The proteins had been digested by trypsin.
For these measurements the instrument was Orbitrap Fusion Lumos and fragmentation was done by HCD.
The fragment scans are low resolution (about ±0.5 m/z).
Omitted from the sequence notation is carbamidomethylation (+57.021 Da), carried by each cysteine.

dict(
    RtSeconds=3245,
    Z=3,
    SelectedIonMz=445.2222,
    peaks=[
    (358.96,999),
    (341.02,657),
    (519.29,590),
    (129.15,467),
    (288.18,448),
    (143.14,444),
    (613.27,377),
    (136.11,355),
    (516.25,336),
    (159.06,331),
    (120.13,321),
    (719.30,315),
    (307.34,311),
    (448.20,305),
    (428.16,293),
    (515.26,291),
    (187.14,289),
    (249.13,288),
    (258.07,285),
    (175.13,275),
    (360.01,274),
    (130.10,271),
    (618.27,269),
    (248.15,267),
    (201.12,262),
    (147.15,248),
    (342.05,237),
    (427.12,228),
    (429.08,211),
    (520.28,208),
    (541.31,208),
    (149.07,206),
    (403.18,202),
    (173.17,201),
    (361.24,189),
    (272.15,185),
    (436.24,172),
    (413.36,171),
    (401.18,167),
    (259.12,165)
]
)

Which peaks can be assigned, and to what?
358.96 [b7(2+)], 519.29 [y5], 129.15 [y1-H2O], 159.06 [a2], 448.20 [y4], 187.14 [b2], 258.07 [b3], 618.27 [y6], 248.15 [y2], 147.15 [y1], 520.28 [y5 iso1], 361.24 [y3]

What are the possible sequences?
ADAAEEEVASLTK
Probability correct: 0.99